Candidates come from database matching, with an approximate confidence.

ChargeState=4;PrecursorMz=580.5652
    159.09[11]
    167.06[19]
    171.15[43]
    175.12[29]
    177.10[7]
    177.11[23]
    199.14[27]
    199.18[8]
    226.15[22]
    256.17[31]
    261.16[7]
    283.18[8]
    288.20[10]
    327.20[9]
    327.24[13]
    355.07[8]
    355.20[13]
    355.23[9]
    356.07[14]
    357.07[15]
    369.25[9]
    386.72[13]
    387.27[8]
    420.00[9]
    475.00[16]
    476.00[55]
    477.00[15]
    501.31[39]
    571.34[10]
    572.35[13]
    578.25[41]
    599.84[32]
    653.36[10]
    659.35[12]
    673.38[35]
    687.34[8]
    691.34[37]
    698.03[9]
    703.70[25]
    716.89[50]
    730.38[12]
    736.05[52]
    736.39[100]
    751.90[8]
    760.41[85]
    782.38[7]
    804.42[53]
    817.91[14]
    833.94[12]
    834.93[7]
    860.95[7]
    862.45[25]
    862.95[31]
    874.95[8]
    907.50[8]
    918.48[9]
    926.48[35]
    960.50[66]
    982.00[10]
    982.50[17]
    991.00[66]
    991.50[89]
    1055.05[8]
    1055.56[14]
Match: IPKEQGFSSFWRGNLANVIR, probability 99%
Explained intensity: 57%; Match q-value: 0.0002; Residues whose order the peaks leave open: W11-N14
Peak identities:
y1: 175.12
y2: 288.20
y3: 387.27
y4: 501.31
y5: 572.35
y10^2: 599.84
y11^2: 673.38
y12^2: 716.89
y13^2: 760.41
y14^2: 833.94
y15^2: 862.45
y16^2: 926.48
y17^2: 991.00
y18^2: 1055.05
y18^3: 703.70
y19^3: 736.05
b6: 653.36
b14^2: 817.91
y13-NH3^2: 751.90
y17-H2O^2: 982.00
y17-NH3^2: 982.50
int. NVI: 327.20
int. PKE: 355.20
int. PKEQGF: 687.34
imm(W): 159.09
y19^3 isotope: 736.39
y15^2 isotope: 862.95
y17^2 isotope: 991.50
y18^2 isotope: 1055.56
Probably co-isolated: VVGVLLGC[+57.0215]WR (2+, m/z 579.83): b2 199.14, b3 256.17, b4 355.23, y4 578.25, y5 691.34, y6 804.42, y8 960.50

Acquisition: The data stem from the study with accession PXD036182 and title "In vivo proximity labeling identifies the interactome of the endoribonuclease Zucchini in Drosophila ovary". The sample analysed here came from Drosophila melanogaster. Experimental condition: material: ovary; extract: streptavidin-enriched biotinylated peptides. The digestion used trypsin. Mass spectrometer Orbitrap Eclipse, fragmentation HCD.